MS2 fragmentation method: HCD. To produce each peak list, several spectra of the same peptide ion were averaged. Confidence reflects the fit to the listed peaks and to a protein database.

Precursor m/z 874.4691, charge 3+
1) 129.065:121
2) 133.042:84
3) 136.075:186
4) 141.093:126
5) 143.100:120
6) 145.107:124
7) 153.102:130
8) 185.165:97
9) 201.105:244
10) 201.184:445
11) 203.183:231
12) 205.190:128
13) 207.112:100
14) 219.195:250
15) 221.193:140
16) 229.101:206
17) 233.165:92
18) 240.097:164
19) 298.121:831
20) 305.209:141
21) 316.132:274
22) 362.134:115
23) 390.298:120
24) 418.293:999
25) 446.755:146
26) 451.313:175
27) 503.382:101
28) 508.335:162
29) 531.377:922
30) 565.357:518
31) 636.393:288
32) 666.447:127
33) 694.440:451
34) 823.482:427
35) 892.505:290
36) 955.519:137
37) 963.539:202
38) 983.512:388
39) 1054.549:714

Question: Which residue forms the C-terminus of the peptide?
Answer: K (lysine).

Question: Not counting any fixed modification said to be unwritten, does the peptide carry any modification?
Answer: Yes, this peptide has an iTRAQ 8-plex tag on the N-terminus, carbamidomethylation on C5 and an iTRAQ 8-plex tag on K18.

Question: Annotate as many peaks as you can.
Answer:
internal AG 129.065
Imm-C(cam) 133.042
Imm-Y 136.075
internal PM-CO 201.105
internal PM 229.101
internal PMS-H2O 298.121
intact tag 305.209
internal PMS 316.132
a1 390.298
b1 418.293
y1 451.313
a2 503.382
y2 508.335
b2 531.377
y3 565.357
y4 636.393
a3 666.447
b3 694.440
b4 823.482
a5 955.519
b5 983.512
b6 1054.549

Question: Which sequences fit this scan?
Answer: [iTRAQ8plex]-LLYEC[Carbamidomethyl]APMSFIVEQAGGK[iTRAQ8plex] (confidence 0.99)

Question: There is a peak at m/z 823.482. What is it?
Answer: m/z 823.482 corresponds to b4, i.e. the first 4 residues (LLYE), charge 1+.

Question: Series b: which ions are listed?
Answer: b1, b2, b3, b4, b5 and b6.

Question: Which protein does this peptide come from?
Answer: Fructose-1,6-bisphosphatase 1, chloroplastic (CFBP1, P25851), residues 362 to 379.